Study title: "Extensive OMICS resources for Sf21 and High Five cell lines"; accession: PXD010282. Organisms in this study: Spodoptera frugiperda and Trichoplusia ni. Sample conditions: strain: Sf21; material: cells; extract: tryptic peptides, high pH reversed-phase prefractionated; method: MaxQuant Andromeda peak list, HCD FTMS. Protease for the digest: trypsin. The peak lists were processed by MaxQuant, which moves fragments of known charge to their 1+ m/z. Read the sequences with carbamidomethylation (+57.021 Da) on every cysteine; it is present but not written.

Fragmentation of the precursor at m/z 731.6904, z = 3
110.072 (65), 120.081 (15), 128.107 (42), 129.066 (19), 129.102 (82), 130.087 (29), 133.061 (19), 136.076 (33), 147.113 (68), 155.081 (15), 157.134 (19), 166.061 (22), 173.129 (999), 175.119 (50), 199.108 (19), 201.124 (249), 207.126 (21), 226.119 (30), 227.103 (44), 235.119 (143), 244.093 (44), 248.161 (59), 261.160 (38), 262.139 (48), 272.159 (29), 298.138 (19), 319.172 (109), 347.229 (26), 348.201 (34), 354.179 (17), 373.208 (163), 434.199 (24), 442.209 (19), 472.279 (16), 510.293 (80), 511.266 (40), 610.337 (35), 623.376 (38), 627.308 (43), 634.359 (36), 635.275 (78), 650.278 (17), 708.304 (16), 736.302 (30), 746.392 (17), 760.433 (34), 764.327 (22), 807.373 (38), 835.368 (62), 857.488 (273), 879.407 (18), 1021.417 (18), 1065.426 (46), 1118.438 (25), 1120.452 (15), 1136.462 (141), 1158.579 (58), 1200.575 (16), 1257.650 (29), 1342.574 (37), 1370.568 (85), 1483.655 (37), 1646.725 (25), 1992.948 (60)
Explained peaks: y1 (147.11) | y2 (248.16) | y3 (347.23) | y4 (510.29) | y5 (623.38) | y6 (760.43) | y7 (857.49) | y10 (1158.58) | y11 (1257.65) | y19 (1992.95) | b2 (201.12) | b3 (272.16) | y1-H2O (129.10) | y1-NH3 (130.09) | a2 (173.13) | internal AG (129.07) | internal PH-CO (207.13) | internal PH (235.12) | internal PHI (348.20) | internal PHIY (511.27) | internal PHIYV (610.34) | internal PHVADD (635.28) | imm(H) (110.07) | imm(Y) (136.08)
Proposed peptide: SIAGGSDNPHVADDPHIYVTK - 99%
Theoretical neutral mass: 2192.0498 Da | Mass error: -0.2 ppm | Share of listed intensity explained: 63% | Residues whose order the peaks leave open: S1-I2, G4-H10, A12-D14